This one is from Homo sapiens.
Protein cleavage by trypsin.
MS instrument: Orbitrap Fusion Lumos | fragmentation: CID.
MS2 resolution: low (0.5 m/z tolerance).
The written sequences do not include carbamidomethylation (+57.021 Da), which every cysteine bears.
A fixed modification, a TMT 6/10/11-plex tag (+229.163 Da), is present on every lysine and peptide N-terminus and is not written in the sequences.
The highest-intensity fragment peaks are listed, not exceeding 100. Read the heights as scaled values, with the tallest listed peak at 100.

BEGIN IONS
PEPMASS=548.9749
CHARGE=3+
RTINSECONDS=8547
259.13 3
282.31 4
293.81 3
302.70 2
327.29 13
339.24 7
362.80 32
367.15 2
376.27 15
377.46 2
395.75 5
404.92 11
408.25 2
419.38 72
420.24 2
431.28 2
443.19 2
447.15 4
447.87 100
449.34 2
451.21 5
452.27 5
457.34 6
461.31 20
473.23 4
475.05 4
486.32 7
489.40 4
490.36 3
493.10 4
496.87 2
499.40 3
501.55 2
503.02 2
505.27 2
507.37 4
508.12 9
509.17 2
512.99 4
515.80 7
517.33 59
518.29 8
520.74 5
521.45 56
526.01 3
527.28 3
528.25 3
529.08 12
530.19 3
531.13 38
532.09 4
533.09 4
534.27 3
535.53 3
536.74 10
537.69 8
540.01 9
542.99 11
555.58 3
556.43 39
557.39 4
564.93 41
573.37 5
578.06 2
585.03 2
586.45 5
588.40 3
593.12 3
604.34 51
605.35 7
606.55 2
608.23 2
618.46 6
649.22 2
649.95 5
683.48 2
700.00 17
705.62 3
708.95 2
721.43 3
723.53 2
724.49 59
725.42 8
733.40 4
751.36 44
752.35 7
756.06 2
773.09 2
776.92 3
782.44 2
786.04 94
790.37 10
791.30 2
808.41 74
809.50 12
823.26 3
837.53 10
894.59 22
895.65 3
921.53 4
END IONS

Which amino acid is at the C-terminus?
The residue is arginine (R).

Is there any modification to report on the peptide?
No.

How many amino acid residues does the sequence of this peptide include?
14 residues in total.

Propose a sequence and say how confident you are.
AVGVPALGFSPMNR
Match probability: 99%
Not ruled out: none

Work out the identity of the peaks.
y4 517.33
y5 604.34
y6 751.36
y6^2+ 376.27
y7 808.41
y7^2+ 404.92
y8 921.53
y8^2+ 461.31
b3 457.34
b4 556.43
b5^2+ 327.29
b6 724.49
b7 837.53
b7^2+ 419.38
b8 894.59
b8^2+ 447.87
b9^2+ 521.45
b10^2+ 564.93
y6-H2O 733.40
y7-H2O 790.37
p-H2O^3+ 542.99
y4 13C 518.29
b4 13C 557.39
y5 13C 605.35
b6 13C 725.42
y6 13C 752.35
y7-H2O 13C 791.30
y7 13C 809.50
b8 13C 895.65

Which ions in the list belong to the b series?
b3, b4, b5, b6, b7, b8, b9 and b10.

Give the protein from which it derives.
Aminoacylase-1 (ACY1, Q03154), residues 354 to 367.

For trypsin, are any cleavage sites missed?
None present.